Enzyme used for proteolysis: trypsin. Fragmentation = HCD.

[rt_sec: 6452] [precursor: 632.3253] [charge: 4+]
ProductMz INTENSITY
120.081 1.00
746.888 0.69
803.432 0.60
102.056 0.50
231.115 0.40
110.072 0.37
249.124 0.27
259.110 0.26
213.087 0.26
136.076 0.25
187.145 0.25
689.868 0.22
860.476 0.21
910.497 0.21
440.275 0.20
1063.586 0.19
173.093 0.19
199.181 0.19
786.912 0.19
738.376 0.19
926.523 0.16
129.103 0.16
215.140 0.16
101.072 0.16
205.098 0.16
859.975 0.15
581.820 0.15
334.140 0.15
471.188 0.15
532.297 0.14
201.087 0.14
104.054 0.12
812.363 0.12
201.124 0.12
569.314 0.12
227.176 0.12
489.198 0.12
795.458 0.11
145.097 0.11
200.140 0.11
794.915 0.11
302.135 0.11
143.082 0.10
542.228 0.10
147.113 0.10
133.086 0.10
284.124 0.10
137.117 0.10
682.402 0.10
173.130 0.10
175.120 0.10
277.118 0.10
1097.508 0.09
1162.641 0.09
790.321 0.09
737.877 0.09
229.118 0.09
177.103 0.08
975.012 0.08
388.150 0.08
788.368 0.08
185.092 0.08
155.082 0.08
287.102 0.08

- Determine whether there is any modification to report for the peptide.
  No modifications to list.

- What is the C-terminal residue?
  Lysine, written K.

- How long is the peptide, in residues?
  21 residues in total.

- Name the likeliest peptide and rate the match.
  EFETAETLLNSEVHMLLEHRK (confidence 0.99)

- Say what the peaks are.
  a1 at 102.056, imm. M at 104.054, imm. H at 110.072, imm. F at 120.081, y1-H2O at 129.103, internal TA-CO at 145.097, y1 at 147.113, internal TA-H2O at 155.082, internal TA at 173.093, internal TL-CO at 187.145, internal LL-CO at 199.181, internal AE at 201.087, internal EV-CO at 201.124, internal TL at 215.140, internal LL at 227.176, internal EV at 229.118, a2 at 249.124, b2-H2O at 259.110, b2 at 277.118, internal ETA-H2O at 284.124, internal ETA at 302.135, b3-H2O at 388.150, y3 at 440.275, b4-H2O at 489.198, y8²⁺ at 532.297, y4 at 569.314, y9²⁺ at 581.820, y5 at 682.402, y11²⁺ at 689.868, y12-H2O²⁺ at 737.877, y12-NH3²⁺ at 738.376, y12²⁺ at 746.888, b7-H2O at 790.321, y13-NH3²⁺ at 794.915, y13²⁺ at 803.432, y14²⁺ at 859.975, y14²⁺ 13C at 860.476, y15²⁺ at 910.497, y7 at 926.523, y16²⁺ at 975.012, y8 at 1063.586, y9 at 1162.641

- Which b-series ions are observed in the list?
  b2.

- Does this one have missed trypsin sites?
  1 found, after R20.